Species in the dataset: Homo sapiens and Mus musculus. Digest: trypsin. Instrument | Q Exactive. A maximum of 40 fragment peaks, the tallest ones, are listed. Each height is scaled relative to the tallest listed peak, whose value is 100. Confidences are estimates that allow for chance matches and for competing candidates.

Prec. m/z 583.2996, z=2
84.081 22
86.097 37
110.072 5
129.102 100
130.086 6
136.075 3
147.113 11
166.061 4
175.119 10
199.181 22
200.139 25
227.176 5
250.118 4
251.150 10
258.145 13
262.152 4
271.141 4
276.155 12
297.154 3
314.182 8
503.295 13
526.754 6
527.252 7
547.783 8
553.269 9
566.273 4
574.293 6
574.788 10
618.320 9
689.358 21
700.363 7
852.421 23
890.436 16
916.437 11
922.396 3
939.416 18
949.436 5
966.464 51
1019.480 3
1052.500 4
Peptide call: AKNYADQISR
Match probability: 99%
Modifications: none | Elemental formula: C49H80N16O17 | Theoretical neutral mass: 1164.5887 Da | Mass error: -3.5 ppm | Share of listed intensity explained: 48% | Backbone bonds with an ion: 8 of 9 | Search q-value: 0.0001 | Observed mass: 1164.585 Da | Order taken from the database: Q7-I8
Annotation: 84.081 imm K-NH3; 86.097 imm L/I; 136.075 imm Y; 175.119 y_1; 200.139 b_2; 262.152 y_2; 297.154 b_3-NH3; 314.182 b_3; 503.295 y_4; 547.783 y_9++; 574.293 parent-H2O++; 574.788 parent-NH3++; 618.320 y_5; 689.358 y_6; 852.421 y_7; 949.436 y_8-NH3; 966.464 y_8